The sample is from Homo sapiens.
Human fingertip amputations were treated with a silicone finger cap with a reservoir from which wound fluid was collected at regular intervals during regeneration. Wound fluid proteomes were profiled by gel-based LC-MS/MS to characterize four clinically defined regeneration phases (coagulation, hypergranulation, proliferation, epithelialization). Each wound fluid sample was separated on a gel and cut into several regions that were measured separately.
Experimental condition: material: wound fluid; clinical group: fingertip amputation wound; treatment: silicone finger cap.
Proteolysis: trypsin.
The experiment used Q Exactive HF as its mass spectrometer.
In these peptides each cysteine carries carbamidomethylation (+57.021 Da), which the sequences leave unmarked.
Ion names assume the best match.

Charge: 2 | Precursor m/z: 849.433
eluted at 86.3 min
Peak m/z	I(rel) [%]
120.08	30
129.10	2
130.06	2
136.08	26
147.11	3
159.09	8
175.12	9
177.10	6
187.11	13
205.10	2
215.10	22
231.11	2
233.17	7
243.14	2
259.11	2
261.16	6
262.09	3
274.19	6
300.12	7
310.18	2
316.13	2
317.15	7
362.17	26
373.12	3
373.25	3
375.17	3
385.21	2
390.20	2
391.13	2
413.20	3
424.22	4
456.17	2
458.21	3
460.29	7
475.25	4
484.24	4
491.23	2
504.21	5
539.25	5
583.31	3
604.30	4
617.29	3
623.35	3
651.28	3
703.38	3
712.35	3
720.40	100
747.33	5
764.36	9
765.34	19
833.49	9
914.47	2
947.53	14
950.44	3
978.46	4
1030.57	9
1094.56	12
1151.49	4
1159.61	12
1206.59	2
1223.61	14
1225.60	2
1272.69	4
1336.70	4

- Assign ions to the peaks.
  y6 at 720.40; immonium F at 120.08; b3 at 362.17; immonium Y at 136.08; b2 at 215.10; y8 at 947.53; y10 at 1223.61; a2 at 187.11; y9 at 1094.56; y10-CH4SO at 1159.61; y9-CH4SO at 1030.57; y1 at 175.12; y7 at 833.49; internal FL-CO at 233.17; y4 at 460.29; y2 at 274.19; internal FL at 261.16; internal LEM[Oxidation]N at 504.21; y11-CH4SO at 1272.69; y11 at 1336.70; b4 at 475.25; b5 at 604.30; b8 at 978.46; y3 at 373.25; internal M[Oxidation]NI at 375.17; y6-NH3 at 703.38; internal EM[Oxidation]N-H2O at 373.12; internal M[Oxidation]N at 262.09; y5 at 623.35; internal FLE at 390.20; y10-NH3 at 1206.59; internal EM[Oxidation]N at 391.13; internal LE at 243.14

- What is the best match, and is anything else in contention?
  DVFLEM[Oxidation]NIPYSVVR
Match probability: 99%
Could also be: n/a